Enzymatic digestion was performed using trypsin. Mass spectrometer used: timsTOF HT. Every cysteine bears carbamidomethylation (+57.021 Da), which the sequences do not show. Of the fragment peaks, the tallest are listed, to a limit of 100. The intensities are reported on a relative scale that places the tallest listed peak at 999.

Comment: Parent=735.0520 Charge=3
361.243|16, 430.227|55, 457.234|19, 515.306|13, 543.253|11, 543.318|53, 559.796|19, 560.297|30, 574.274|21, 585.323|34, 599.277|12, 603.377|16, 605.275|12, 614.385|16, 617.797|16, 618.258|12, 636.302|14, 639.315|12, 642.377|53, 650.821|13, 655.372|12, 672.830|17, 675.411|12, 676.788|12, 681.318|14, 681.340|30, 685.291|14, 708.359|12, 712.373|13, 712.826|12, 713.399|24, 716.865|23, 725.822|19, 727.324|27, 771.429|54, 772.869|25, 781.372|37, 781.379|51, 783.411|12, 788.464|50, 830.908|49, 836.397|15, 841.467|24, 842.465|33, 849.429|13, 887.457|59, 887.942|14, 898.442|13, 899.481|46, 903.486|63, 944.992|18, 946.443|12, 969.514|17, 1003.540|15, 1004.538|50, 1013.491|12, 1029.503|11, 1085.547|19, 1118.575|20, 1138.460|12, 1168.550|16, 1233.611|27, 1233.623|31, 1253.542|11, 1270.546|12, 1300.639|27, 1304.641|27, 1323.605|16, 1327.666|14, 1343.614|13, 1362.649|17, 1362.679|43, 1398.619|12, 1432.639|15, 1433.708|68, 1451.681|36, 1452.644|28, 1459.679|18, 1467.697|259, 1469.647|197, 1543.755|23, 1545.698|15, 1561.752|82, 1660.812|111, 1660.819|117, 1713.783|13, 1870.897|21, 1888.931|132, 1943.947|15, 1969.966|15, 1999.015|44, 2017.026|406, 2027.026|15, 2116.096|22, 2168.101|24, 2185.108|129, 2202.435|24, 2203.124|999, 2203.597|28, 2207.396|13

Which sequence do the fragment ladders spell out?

Precursor neutral mass is 2202.134 Da (m/z 735.0520, charge state 3+).

Starting from water plus a proton (19.018), the y series reads from the C-terminus:
y 361.243: +342.225 = an unassigned stretch
y 603.377: +242.134 = a gap (could be E + L/I, or K + N, in either order)
y 788.464: +185.087 = a gap (could be A + N, or G + Q, in either order)
y 903.486: +115.022 = D
y 1004.538: +101.052 = T
y 1118.575: +114.037 = N
y 1233.611: +115.036 = D
y 1304.641: +71.030 = A
y 1561.752: +257.111 = a gap (could be A + W, or E + Q, in either order)
y 1660.812: +99.060 = V
y 1888.931: +228.119 = a gap (could be D + L/I, or E + V, in either order)
y 2017.026: +128.095 = K
y 2116.096: +99.070 = V
From the last y ion to the intact peptide (MH+): 87.05 = S

b fragments, read from the N-terminus, starting with one proton (1.007):
b 430.227: +429.220 = an unassigned stretch
b 543.318: +113.091 = L/I
b 642.377: +99.059 = V
b 771.429: +129.052 = E
b 842.465: +71.036 = A
b 899.481: +57.016 = G
b 1085.547: +186.066 = a gap (could be W, or A + D, or E + G, in either order)
b 1300.639: +215.092 = a gap (could be N + T, or Q + S, in either order)
b 1943.947: +643.308 = an unassigned stretch
Delta (MH+ - H2O - last b): 241.18 = a gap (could be K + L/I, in either order)

Given the precursor mass, the b ion at 430.227 and the y ion at 1888.931 break bonds that are 115.01 apart: D
Given the precursor mass, the b ion at 1943.947 and the y ion at 361.243 break bonds that are 101.04 apart: T

These singly charged ions give only part of the sequence: SVKDLVEAGADNTD(185.087 Da)(242.134 Da)T(241.18 Da). Each L may be isoleucine.

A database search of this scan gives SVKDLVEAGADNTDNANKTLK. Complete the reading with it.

185.087: NA, 185.080 by calculation
242.134: NK, 242.138 by calculation
241.18: LK, 241.179 by calculation
Whole peptide: calculated 2202.113 Da, measured 2202.134.

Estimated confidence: confident
Identified fragments:
- 361.243: y3
- 430.227: b4
- 543.318: b5
- 559.796: y10(2+)
- 603.377: y5
- 614.385: a6
- 642.377: b6
- 650.821: b13(2+)
- 672.830: y13-NH3(2+)
- 681.340: y13(2+)
- 716.865: y14(2+)
- 771.429: b7
- 772.869: y15-NH3(2+)
- 781.379: y15(2+)
- 788.464: y7
- 830.908: y16(2+)
- 842.465: b8
- 887.457: y17(2+)
- 899.481: b9
- 903.486: y8
- 1004.538: y9
- 1085.547: b11
- 1118.575: y10
- 1233.611: y11
- 1300.639: b13
- 1304.641: y12
- 1398.619: b14-NH3
- 1543.755: y15-H2O
- 1561.752: y15
- 1660.812: y16
- 1870.897: y18-H2O
- 1888.931: y18
- 1943.947: b19
- 1999.015: y19-H2O
- 2017.026: y19
- 2116.096: y20
- 2203.124: prec